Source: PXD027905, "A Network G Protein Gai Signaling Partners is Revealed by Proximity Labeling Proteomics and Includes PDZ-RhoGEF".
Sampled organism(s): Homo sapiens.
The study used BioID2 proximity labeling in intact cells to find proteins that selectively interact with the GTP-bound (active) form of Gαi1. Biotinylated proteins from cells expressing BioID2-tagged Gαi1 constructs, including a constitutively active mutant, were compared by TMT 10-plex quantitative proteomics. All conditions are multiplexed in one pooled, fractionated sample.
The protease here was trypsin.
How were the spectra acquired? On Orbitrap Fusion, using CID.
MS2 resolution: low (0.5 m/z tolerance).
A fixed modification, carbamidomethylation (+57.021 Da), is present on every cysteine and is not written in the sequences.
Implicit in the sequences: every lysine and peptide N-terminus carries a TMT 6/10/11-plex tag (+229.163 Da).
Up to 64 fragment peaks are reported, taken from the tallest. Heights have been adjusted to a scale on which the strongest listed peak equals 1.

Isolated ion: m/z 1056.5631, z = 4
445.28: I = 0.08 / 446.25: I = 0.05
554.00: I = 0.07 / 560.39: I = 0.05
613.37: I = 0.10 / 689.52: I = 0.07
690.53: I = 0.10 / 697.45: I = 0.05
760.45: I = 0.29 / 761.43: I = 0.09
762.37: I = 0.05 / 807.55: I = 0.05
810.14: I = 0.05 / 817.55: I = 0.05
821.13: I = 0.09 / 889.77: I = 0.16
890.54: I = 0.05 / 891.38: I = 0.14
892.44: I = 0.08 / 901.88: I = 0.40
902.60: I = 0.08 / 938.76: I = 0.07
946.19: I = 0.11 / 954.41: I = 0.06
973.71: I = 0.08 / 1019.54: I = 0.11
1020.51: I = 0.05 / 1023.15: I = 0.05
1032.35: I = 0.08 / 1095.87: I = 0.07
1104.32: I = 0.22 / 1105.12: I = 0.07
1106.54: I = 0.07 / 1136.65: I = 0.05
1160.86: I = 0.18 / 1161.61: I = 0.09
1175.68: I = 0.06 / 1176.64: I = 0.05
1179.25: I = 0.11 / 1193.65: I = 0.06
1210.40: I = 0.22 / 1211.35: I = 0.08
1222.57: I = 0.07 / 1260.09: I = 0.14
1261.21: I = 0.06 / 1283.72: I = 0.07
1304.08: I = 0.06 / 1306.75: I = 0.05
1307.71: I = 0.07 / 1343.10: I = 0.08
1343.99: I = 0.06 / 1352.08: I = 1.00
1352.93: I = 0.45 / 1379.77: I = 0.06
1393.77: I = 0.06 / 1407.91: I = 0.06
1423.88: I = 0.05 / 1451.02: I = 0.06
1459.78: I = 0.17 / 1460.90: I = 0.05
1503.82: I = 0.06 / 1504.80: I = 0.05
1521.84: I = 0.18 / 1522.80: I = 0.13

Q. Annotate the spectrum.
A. y23^2 at 1352.08; y23^3 at 901.88; b5 at 760.45; y18^2 at 1104.32; y20^2 at 1210.40; b12 or b27^2 at 1521.84; y19^2 at 1160.86; y25^2 at 1459.78; y13^2 at 889.77; b6 at 891.38; y21^2 or b33^3 at 1260.09; y14^2 at 946.19; b7 at 1019.54; b31^3 at 1179.25; b4 at 613.37; y10^2 at 690.53; y12^2 at 821.13; b5 13C at 761.43; b2 at 445.28; b6 13C at 892.44; b8 at 1106.54; y4 at 689.52; b9-18 at 1175.68; b12-18 at 1503.82; y10 at 1379.77; b11 at 1393.77; b9 at 1193.65; y5 at 817.55; y3 at 560.39; b7 13C at 1020.51; b10 at 1306.75

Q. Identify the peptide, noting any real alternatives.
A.
- SQPAFMQSSLSQPSVVLSGTAIHNFPTVQHQELAK	almost certain, 99%

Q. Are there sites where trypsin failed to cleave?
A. Missed sites: 0.

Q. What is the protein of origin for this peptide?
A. Protein PRRC2C (PRRC2C, Q9Y520), residues 2469 to 2503.